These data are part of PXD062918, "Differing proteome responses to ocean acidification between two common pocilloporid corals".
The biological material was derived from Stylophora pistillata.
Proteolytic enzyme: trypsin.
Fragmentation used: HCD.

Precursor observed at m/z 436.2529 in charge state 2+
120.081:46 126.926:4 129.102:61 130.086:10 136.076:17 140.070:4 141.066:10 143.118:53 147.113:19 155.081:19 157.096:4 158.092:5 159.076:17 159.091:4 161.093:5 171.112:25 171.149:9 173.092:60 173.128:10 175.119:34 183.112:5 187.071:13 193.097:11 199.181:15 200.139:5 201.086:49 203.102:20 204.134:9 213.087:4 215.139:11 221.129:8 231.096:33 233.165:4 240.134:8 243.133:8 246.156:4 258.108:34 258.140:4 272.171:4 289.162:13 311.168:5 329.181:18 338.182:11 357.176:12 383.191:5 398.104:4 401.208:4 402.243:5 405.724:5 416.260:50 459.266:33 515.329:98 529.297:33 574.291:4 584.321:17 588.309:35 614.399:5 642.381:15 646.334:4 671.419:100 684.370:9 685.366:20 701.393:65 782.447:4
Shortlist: {"AEGVVGIAR": "strong, 95%"}
Modifications: none
Monoisotopic mass: 870.4923 Da
Error: -1.2 ppm
Matched intensity: 38%
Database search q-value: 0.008
Order not fixed by the main ion series: A1-E2, G6-I7
Ion assignments:
158.092,y_1-NH3
173.092,a_2
175.119,y_1
201.086,b_2
246.156,y_2
258.108,b_3
329.181,a_4
357.176,b_4
416.260,y_4
515.329,y_5
614.399,y_6
671.419,y_7
782.447,y_8-H2O